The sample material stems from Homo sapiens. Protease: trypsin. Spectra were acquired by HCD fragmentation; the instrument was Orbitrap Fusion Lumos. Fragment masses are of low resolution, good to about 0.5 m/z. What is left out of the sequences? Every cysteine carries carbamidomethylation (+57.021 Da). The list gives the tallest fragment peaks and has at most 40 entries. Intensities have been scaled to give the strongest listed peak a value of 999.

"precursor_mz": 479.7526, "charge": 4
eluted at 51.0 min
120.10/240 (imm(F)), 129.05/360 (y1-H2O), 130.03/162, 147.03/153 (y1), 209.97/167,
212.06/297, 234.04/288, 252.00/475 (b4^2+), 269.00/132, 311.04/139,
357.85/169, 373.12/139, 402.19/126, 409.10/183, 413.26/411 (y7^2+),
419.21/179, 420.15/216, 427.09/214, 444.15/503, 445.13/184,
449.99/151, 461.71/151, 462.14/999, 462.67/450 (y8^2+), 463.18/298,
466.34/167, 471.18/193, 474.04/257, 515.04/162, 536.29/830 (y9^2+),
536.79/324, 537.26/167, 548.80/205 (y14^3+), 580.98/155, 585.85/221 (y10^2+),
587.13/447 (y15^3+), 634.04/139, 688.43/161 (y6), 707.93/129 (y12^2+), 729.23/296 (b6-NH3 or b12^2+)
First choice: [Carbamyl]-NDTKEDVFVHQTAIKK
Match probability: 80%